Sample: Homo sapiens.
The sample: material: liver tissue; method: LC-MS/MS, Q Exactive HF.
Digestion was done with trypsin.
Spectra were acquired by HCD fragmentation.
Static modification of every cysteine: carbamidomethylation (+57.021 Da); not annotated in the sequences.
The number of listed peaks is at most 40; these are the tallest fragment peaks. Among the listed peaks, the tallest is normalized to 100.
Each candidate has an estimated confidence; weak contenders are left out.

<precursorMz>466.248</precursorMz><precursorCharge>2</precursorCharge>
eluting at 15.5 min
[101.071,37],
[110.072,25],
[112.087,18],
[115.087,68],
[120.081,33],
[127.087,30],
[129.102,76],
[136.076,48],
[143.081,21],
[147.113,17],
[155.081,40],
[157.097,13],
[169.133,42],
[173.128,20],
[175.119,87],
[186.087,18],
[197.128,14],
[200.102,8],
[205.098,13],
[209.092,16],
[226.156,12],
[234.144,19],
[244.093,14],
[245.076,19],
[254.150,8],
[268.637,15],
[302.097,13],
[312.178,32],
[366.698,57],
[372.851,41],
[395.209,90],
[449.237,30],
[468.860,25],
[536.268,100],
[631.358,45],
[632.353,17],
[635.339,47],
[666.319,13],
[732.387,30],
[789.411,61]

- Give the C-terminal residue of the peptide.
  Arginine (R).

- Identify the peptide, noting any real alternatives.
  1) [Carbamyl]-VGPVSHHR - firm

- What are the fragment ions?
  175.119: y1 +R, 312.178: y2 +H, 449.237: y3 +H, 536.268: y4 +S, 268.637: y4++, 635.339: y5 +V, 732.387: y6 +P, 366.698: y6++, 789.411: y7 +G, 395.209: y7++, 143.081: b1 +[Carbamyl]-V, 200.102: b2 +G, 115.087: a1, 127.087: internal GP-CO, 155.081: internal GP, 169.133: internal PV-CO, 197.128: internal PV, 254.150: internal GPV, 110.072: imm H, 112.087: imm R-NH3